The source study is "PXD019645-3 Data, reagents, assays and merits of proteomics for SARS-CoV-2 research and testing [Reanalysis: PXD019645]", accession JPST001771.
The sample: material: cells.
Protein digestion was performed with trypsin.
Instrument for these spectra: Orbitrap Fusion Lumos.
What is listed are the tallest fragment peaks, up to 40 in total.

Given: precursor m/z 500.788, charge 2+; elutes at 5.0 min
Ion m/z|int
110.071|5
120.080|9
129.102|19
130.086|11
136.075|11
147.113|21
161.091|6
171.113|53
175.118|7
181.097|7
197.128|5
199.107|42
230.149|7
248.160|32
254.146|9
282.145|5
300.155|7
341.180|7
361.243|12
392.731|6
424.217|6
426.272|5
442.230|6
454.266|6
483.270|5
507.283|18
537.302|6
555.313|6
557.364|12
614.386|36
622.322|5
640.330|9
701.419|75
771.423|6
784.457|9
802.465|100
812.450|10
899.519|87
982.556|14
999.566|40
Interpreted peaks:
- y_1 +K, 147.113
- y_2 +T, 248.160
- y_3 +I, 361.243
- y_5 +PV, 557.364
- y_6 +G, 614.386
- y_7 +S, 701.419
- y_8 +T, 802.465
- y_9 +P, 899.519
- b_2 +TP, 199.107
- b_3 +T, 300.155
- b_7, 640.330
- y_1-H2O, 129.102
- y_1-NH3, 130.086
- y_2-H2O, 230.149
- y_8-H2O, 784.457
- y_8-H2O++, 392.731
- b_2-H2O, 181.097
- b_3-H2O, 282.145
- b_7-H2O, 622.322
- a_2, 171.113
- internal-PV, 197.128
- internal-SGPV, 341.180
ID: TPTSGPVITK
Confidence: 99%
Modifications: none
Molecular formula: C44H77N11O15
Monoisotopic mass: 999.5601 Da
Bonds covered: 8 of 9
Neutral mass: 999.561 Da
Residues the ladder does not order: P6-V7